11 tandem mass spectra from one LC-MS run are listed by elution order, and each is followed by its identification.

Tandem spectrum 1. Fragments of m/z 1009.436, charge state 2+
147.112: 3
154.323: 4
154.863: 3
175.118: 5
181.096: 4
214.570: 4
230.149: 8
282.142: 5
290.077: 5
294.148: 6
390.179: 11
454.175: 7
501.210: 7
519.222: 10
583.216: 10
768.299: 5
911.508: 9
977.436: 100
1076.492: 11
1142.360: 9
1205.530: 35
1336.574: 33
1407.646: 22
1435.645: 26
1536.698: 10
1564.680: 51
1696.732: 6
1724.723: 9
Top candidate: LAEQAERYDEMVEC(cam)M(ox)K
Reliability: very likely
Interpreted peaks: y1 at 147.112; y2 at 294.148; y3 at 454.175; y4 at 583.216; b9 at 1076.492; b10 at 1205.530; b11 at 1336.574; b12 at 1435.645; b13 at 1564.680; b14 at 1724.723; y2-CH4SO at 230.149; y3-CH4SO at 390.179; y4-CH4SO at 519.222; a12 at 1407.646; a13 at 1536.698; precursor-CH4SO(2+) at 977.436; EC(cam) internal at 290.077

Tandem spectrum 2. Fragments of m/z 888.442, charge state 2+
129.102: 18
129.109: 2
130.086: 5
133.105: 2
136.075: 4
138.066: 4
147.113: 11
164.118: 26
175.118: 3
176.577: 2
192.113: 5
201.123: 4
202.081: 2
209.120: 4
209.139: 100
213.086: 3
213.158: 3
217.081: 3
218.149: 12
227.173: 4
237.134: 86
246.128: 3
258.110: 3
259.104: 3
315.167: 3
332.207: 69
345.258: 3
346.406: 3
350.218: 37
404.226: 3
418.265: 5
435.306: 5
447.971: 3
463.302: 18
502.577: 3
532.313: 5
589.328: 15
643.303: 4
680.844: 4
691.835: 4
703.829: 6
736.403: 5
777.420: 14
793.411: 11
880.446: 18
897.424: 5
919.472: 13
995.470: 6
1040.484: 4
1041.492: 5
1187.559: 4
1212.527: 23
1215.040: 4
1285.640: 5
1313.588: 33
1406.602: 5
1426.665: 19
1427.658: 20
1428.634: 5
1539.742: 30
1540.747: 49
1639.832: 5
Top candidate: HVLITGC(cam)DSGFGNSLAK
Reliability: near certain
Interpreted peaks: y1 at 147.113; y2 at 218.149; y4 at 418.265; y5 at 532.313; y6 at 589.328; y7 at 736.403; y8 at 793.411; y9 at 880.446; y10 at 995.470; y12 at 1212.527; y13 at 1313.588; y14 at 1426.665; y15 at 1539.742; b2 at 237.134; b3 at 350.218; b4 at 463.302; b10 at 1040.484; b11 at 1187.559; y1-H2O at 129.102; y1-NH3 at 130.086; y2-NH3 at 201.123; b3-H2O at 332.207; b14-H2O at 1427.658; b14-NH3 at 1428.634; a2 at 209.139; a4 at 435.306; NS internal at 202.081; VL internal at 213.158; LI internal at 227.173; GNS internal at 259.104; NSL internal at 315.167; b10 isotope at 1041.492; y15 isotope at 1540.747

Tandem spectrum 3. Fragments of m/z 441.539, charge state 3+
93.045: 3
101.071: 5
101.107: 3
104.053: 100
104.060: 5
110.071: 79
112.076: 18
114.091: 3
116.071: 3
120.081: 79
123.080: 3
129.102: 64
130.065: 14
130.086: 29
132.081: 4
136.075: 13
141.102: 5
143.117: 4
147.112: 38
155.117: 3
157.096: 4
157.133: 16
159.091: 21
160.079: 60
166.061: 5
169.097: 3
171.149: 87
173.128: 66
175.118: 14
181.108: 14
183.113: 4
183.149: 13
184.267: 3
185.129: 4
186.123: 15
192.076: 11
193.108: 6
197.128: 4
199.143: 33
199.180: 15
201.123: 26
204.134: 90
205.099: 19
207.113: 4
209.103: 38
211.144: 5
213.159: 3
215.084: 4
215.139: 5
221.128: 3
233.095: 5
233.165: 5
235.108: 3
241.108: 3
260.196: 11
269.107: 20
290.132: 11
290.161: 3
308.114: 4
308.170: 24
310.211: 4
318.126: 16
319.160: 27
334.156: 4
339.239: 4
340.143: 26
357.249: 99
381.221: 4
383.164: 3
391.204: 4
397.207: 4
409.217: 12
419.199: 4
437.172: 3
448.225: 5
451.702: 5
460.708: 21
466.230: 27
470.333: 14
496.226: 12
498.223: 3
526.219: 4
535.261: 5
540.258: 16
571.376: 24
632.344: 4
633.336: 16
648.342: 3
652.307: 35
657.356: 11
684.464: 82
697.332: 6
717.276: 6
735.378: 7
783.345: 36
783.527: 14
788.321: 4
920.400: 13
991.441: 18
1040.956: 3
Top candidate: MTVAHMWFDGK
Reliability: near certain
Interpreted peaks: y1 at 147.112; y2 at 204.134; y3 at 319.160; y4 at 466.230; y5 at 652.307; y6 at 783.345; y7 at 920.400; y7(2+) at 460.708; y8 at 991.441; y8(2+) at 496.226; b2 at 233.095; b5 at 540.258; y1-H2O at 129.102; y1-NH3 at 130.086; y2-H2O at 186.123; y7-H2O(2+) at 451.702; b2-H2O at 215.084; a2 at 205.099; VAH internal at 308.170; AHM internal at 340.143; TVAH internal at 409.217; AHMW internal at 526.219; immonium K at 101.107; immonium M at 104.053; immonium H at 110.071; immonium F at 120.081; immonium W at 159.091

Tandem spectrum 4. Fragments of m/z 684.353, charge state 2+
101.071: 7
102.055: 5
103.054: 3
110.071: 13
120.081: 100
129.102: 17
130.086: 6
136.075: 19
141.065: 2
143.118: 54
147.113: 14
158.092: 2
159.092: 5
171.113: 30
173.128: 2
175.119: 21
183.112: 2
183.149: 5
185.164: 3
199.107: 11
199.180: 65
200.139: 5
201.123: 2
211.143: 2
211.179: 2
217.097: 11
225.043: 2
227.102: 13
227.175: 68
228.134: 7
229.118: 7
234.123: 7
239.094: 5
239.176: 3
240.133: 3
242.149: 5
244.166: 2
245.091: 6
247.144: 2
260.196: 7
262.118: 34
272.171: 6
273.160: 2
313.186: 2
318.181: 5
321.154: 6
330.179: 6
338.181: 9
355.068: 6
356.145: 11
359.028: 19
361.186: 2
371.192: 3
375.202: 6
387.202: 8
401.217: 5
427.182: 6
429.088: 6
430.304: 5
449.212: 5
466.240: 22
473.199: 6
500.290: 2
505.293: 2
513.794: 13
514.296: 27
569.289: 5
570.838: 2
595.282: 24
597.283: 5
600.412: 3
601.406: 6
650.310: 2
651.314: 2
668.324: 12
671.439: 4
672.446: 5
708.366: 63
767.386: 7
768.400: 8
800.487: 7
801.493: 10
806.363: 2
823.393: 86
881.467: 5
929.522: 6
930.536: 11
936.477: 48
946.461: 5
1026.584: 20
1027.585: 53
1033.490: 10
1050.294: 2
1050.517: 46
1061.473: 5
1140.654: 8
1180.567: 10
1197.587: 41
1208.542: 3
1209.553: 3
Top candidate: AVFNLDLEQYR
Reliability: near certain
Interpreted peaks: y1 at 175.119; y2 at 338.181; y3 at 466.240; y4 at 595.282; y5 at 708.366; y6 at 823.393; y7 at 936.477; y8 at 1050.517; y9 at 1197.587; b2 at 171.113; b3 at 318.181; y1-NH3 at 158.092; y2-NH3 at 321.154; y3-NH3 at 449.212; y6-NH3 at 806.363; y8-NH3 at 1033.490; y9-NH3 at 1180.567; a2 at 143.118; NL-CO internal at 200.139; LD-CO internal at 201.123; NL internal at 228.134; LD internal at 229.118; FN-CO internal at 234.123; VF internal at 247.144; FN internal at 262.118; VFN internal at 361.186; LEQ internal at 371.192; FNL internal at 375.202; immonium Q at 101.071; immonium E at 102.055; immonium F at 120.081; immonium Y at 136.075
Probably co-isolated: IIIPEEAGLAVLK/2 at m/z 683.42, with y1 at 147.113; b2 at 227.175; y2 at 260.196; y4 at 430.304; y7 at 671.439; y8 at 800.487; y9 at 929.522; y10 at 1026.584

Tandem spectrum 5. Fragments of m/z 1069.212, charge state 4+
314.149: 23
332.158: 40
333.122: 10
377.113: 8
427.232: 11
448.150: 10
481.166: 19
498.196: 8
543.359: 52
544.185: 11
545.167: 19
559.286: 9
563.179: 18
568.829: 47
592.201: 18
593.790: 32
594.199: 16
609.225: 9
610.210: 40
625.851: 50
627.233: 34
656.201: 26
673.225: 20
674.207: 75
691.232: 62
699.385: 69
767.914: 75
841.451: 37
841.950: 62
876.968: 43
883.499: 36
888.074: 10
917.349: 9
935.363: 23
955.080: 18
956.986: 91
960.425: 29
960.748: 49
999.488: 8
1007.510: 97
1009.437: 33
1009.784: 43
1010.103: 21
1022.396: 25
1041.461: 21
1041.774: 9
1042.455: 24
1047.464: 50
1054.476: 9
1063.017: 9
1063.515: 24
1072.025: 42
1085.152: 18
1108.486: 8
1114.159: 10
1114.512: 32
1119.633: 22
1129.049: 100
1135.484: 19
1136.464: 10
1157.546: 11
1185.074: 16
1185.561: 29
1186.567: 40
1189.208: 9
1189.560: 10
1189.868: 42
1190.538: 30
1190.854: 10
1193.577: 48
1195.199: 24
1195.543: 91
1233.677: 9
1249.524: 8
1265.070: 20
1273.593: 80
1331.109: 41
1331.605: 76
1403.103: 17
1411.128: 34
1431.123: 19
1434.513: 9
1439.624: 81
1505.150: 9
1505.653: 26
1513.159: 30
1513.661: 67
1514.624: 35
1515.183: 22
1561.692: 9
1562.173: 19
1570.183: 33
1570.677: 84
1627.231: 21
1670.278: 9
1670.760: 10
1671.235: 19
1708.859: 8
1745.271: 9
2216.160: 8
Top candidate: GAGM(ox)DNEPFSINFGC(cam)DC(cam)ENETC(cam)AFHFNPRPNEGVVIR
Reliability: near certain
Interpreted peaks: y5 at 543.359; y8 at 883.499; y10(2+) at 568.829; y11(2+) at 625.851; y12(2+) at 699.385; y13(2+) at 767.914; y14(2+) at 841.451; y15(2+) at 876.968; y16(2+) at 956.986; y17(2+) at 1007.510; y18(2+) at 1072.025; y19(2+) at 1129.049; y20(2+) at 1193.577; y21(2+) at 1273.593; y22(2+) at 1331.109; y23(2+) at 1411.128; y24(2+) at 1439.624; y25(2+) at 1513.159; y26(2+) at 1570.183; y30(3+) at 1195.199; b4 at 333.122; b5 at 448.150; b7 at 691.232; b9 at 935.363; b10 at 1022.396; b11 at 1135.484; b12 at 1249.524; y10-NH3 at 1119.633; y11-NH3 at 1233.677; y18-H2O(2+) at 1063.017; y18-NH3(2+) at 1063.515; y20-NH3(2+) at 1185.074; y21-NH3(2+) at 1265.070; y24-NH3(2+) at 1431.123; y26-NH3(2+) at 1561.692; b6-CH4SO at 498.196; b6-H2O at 544.185; b6-NH3 at 545.167; b7-CH4SO at 627.233; b7-H2O at 673.225; b7-NH3 at 674.207; b9-H2O at 917.349; PFS-H2O internal at 314.149; PFS internal at 332.158; M(ox)DN internal at 377.113; PFSIN internal at 559.286; y14(2+) isotope at 841.950; y30(3+) isotope at 1195.543; y22(2+) isotope at 1331.605; y25(2+) isotope at 1513.661; y26(2+) isotope at 1570.677

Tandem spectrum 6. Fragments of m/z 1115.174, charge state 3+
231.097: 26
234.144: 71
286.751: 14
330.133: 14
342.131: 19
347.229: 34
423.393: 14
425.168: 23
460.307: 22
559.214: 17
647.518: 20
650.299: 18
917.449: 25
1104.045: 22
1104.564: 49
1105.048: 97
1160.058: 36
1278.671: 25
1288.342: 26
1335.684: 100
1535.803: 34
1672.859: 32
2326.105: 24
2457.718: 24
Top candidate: ETETC(cam)DC(cam)LQGFQMAHSLGGGTGSGMGTLLISK
Reliability: very likely
Interpreted peaks: y2 at 234.144; y3 at 347.229; y4 at 460.307; y14 at 1278.671; y15 at 1335.684; y17 at 1535.803; y18 at 1672.859; y23(2+) at 1104.045; b2 at 231.097; b3-H2O at 342.131

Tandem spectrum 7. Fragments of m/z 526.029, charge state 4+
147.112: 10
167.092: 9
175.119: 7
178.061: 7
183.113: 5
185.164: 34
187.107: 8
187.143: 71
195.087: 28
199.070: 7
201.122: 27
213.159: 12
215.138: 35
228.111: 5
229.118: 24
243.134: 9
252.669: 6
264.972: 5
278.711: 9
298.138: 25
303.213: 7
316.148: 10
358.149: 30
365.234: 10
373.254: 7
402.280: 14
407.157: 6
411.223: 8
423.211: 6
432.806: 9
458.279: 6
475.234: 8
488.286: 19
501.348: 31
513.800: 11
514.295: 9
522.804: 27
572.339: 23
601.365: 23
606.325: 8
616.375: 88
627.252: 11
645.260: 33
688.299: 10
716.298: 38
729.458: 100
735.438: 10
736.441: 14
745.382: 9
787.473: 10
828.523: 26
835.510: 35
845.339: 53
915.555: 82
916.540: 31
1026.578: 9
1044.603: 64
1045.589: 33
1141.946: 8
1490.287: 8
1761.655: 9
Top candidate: GHYTEGAELVESVIDVVRK
Reliability: near certain
Interpreted peaks: y1 at 147.112; y2 at 303.213; y3 at 402.280; y4 at 501.348; y5 at 616.375; y6 at 729.458; y6(2+) at 365.234; y7 at 828.523; y8 at 915.555; y8(2+) at 458.279; y9 at 1044.603; y9(2+) at 522.804; y10(2+) at 572.339; b2 at 195.087; b3 at 358.149; b6 at 645.260; b7 at 716.298; b8 at 845.339; y9-H2O(2+) at 513.800; y9-NH3(2+) at 514.295; b6-H2O at 627.252; a2 at 167.092; a7 at 688.299; LV-CO internal at 185.164; SV internal at 187.107; VE-CO internal at 201.122; LV internal at 213.159; EL-CO internal at 215.138; VE internal at 229.118; EL internal at 243.134; VES-H2O internal at 298.138; VES internal at 316.148

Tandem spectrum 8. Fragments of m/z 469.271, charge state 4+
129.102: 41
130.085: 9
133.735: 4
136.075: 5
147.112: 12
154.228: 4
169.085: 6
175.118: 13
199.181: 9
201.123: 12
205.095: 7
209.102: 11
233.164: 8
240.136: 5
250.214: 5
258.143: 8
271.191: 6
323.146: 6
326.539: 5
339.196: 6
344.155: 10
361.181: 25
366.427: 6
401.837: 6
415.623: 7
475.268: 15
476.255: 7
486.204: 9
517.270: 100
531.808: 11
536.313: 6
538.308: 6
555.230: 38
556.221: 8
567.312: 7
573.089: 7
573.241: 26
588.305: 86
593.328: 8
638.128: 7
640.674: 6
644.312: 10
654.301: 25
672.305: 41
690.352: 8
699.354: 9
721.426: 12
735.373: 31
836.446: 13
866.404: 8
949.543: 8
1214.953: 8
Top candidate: DLKLDNLLLDKEGFLK
Reliability: very likely
Interpreted peaks: y1 at 147.112; y5 at 593.328; y6 at 721.426; y7 at 836.446; y8 at 949.543; y8(2+) at 475.268; y9(2+) at 531.808; b6 at 699.354; y1-H2O at 129.102; y1-NH3 at 130.085; b3-H2O at 339.196; b5-H2O at 567.312; a2 at 201.123

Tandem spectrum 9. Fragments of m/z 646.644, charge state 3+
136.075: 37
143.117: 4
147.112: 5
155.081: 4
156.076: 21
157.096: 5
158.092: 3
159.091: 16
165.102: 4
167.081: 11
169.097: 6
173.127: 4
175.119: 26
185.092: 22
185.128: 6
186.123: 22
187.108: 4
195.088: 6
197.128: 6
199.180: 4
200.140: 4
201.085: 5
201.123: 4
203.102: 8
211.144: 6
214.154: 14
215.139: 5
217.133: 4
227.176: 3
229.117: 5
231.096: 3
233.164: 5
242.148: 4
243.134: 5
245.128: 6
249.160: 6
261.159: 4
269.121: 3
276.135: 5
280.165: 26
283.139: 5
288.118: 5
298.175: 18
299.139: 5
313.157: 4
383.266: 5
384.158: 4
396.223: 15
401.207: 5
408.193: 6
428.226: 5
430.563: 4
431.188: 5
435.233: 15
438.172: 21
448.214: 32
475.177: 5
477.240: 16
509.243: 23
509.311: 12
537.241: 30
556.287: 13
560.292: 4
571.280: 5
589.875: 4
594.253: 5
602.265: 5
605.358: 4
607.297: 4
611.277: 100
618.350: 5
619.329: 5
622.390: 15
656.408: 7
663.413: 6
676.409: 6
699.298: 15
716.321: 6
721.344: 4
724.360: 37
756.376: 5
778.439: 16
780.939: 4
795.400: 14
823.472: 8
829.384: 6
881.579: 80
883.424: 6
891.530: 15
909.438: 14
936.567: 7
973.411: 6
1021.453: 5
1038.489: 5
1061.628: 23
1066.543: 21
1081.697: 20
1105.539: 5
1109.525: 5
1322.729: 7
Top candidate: QIWQC(cam)LAENAIYGTDR
Reliability: near certain
Interpreted peaks: y1 at 175.119; y4 at 448.214; y5 at 611.277; y6 at 724.360; y7 at 795.400; y8 at 909.438; y9 at 1038.489; y10 at 1109.525; b2 at 242.148; b3 at 428.226; b4 at 556.287; b5 at 716.321; y1-NH3 at 158.092; y4-NH3 at 431.188; y5-NH3 at 594.253; y9-NH3 at 1021.453; b5-NH3 at 699.298; b7-NH3 at 883.424; a2 at 214.154; WQC(cam) internal at 475.177; immonium Y at 136.075; immonium W at 159.091

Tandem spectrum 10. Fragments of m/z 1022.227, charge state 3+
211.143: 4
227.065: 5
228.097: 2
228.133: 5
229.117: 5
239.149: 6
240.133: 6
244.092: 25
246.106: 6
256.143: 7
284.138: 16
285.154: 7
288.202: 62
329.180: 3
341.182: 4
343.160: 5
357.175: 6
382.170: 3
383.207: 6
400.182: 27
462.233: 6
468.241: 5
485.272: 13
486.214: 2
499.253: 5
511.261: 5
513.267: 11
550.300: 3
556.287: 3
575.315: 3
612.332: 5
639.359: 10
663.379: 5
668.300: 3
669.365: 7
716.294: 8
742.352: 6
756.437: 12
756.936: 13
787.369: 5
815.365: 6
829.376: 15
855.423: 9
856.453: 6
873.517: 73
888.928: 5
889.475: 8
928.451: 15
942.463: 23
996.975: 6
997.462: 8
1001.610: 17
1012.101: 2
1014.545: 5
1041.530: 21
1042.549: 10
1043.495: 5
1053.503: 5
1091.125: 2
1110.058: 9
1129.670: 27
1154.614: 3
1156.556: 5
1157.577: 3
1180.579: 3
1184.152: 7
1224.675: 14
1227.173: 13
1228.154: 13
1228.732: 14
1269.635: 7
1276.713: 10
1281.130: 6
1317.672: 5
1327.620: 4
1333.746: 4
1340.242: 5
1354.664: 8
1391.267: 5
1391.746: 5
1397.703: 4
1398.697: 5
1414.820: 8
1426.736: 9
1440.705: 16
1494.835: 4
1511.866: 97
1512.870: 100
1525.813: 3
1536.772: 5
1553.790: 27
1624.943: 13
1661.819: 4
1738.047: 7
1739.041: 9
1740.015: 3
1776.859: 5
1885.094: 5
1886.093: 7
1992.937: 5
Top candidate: GVQDIVSGEGTHFLIPWVQKPIIFDIR
Reliability: near certain
Interpreted peaks: y2 at 288.202; y4 at 550.300; y5 at 663.379; y7 at 873.517; y8 at 1001.610; y9 at 1129.670; y10 at 1228.732; y11 at 1414.820; y12 at 1511.866; y12(2+) at 756.437; y13 at 1624.943; y14 at 1738.047; y15 at 1885.094; y21(2+) at 1227.173; y22(2+) at 1276.713; b3 at 285.154; b4 at 400.182; b5 at 513.267; b6 at 612.332; b11 at 1043.495; b13 at 1327.620; b14 at 1440.705; b15 at 1553.790; y12-NH3 at 1494.835; b4-H2O at 382.170; b15-NH3 at 1536.772; a5 at 485.272; IP internal at 211.143; VQ internal at 228.133; DI internal at 229.117; QD internal at 244.092; PW-CO internal at 256.143; PW internal at 284.138; VQD internal at 343.160; QDI internal at 357.175; PWV internal at 383.207; PWVQ internal at 511.261; PWVQK internal at 639.359; y12(2+) isotope at 756.936; y12 isotope at 1512.870; y14 isotope at 1739.041; y15 isotope at 1886.093

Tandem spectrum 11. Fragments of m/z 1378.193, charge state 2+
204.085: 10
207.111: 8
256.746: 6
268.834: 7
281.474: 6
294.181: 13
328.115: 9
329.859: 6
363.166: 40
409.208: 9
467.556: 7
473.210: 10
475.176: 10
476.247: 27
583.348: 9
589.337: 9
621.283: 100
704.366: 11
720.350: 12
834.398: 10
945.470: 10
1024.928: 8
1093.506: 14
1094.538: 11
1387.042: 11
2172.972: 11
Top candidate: SFQLLDQIIYQDVVMQNVPDDFK
Reliability: very likely
Interpreted peaks: y2 at 294.181; y3 at 409.208; y5 at 621.283; y6 at 720.350; y7 at 834.398; y9 at 1093.506; b3 at 363.166; b4 at 476.247; b5 at 589.337; b6 at 704.366; a2 at 207.111; PDD internal at 328.115

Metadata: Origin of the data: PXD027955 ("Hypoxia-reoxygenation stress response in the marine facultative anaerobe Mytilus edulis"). Source species: Mytilus edulis. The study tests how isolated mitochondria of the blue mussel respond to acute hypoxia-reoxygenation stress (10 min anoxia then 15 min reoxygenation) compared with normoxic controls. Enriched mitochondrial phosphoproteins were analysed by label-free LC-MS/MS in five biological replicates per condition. Experimental condition: material: digestive gland mitochondria; extract: phosphoprotein enrichment; treatment: hypoxia-reoxygenation (10 min anoxia, 15 min reoxygenation). The proteins were cleaved with trypsin. The instrument was Q Exactive.